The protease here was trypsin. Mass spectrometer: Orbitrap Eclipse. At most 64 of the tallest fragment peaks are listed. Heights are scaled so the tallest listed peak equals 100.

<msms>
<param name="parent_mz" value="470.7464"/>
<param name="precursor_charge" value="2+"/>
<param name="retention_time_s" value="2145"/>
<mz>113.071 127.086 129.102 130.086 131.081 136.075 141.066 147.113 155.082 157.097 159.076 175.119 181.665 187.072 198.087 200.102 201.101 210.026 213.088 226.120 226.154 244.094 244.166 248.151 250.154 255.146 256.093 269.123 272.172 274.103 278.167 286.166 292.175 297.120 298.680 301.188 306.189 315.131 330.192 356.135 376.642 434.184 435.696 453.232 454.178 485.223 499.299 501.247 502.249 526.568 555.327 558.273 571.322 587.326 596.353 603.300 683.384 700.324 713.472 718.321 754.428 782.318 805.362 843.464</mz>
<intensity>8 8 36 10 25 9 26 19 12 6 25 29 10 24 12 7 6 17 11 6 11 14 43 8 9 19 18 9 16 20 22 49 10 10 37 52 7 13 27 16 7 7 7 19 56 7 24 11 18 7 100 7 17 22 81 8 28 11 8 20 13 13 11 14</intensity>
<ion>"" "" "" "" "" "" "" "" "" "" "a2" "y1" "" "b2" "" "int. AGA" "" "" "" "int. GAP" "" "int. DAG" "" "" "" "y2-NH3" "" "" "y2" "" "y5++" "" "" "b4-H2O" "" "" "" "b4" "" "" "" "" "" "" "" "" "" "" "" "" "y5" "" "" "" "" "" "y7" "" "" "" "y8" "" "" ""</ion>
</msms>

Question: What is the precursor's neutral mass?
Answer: In daltons, 939.478, from (m/z − 1.00728) × 2.

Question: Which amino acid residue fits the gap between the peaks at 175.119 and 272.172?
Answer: The gap comes to 97.053. The residue that fits is proline (P), residue mass 97.053.

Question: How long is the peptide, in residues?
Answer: Residues: 10.

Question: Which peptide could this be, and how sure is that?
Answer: ADAGAPSVPR (prob. 0.99)

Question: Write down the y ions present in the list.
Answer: y1, y2, y5, y7 and y8.

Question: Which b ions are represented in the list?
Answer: b2 and b4.